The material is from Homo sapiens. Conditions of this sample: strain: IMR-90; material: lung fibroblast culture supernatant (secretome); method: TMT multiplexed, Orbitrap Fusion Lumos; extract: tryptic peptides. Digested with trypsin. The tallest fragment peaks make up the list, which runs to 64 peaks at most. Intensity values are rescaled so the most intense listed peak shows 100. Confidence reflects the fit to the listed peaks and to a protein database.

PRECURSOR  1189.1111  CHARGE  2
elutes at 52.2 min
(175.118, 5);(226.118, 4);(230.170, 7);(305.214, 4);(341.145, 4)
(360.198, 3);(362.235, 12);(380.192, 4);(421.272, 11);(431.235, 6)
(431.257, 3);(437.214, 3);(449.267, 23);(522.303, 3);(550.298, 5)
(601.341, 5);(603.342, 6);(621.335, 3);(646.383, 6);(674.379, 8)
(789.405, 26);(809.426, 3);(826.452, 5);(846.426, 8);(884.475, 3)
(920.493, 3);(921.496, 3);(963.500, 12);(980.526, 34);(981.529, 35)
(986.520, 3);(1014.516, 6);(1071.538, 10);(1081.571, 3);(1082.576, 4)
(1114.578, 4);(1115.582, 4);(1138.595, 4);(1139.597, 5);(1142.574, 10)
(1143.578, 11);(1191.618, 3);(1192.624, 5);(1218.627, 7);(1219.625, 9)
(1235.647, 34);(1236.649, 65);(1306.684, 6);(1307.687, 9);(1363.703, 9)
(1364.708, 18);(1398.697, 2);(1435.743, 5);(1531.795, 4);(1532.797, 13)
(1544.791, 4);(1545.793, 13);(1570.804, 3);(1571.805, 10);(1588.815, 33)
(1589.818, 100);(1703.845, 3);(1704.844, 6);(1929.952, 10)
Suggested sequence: (tmtpro)-GSPGADGPAGAPGTPGPQGIAGQR (99%)
PTMs: a TMTpro tag on the N-terminus; Formula: C94[13C]7H162N30[15N]2O34; Theoretical neutral mass: 2376.2107 Da; Precursor error: -1.3 ppm; Cleavages seen: 17 of 23; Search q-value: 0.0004; Source protein: Collagen alpha-1(I) chain (COL1A1, P02452); Protein positions: 935-958; Organism: Homo sapiens; Observed mass: 2376.208 Da
Peak identities: 175.118 y1, 226.118 int. PQ, 305.214 whole tag, 341.145 int. PGAD, 360.198 y3, 362.235 b1, 380.192 int. PGPQ, 421.272 a2, 431.235 y4, 431.257 b2-H2O, 437.214 int. PGPQG, 449.267 b2, 550.298 int. PGPQGI, 601.341 y6, 603.342 b4, 646.383 a5, 674.379 b5, 789.405 b6, 809.426 y8-NH3, 826.452 y8, 846.426 b7, 963.500 y10-NH3, 980.526 y10, 981.529 y10 M+1, 986.520 a9, 1014.516 b9, 1071.538 b10, 1081.571 y11, 1082.576 y11 M+1, 1114.578 a11, 1115.582 a11 M+1, 1138.595 y12, 1139.597 y12 M+1, 1142.574 b11, 1143.578 b11 M+1, 1218.627 y13-NH3, 1219.625 y13-NH3 M+1, 1235.647 y13, 1306.684 y14, 1363.703 y15, 1531.795 y17, 1570.804 y18-H2O, 1588.815 y18, 1703.845 y19, 1929.952 b20-NH3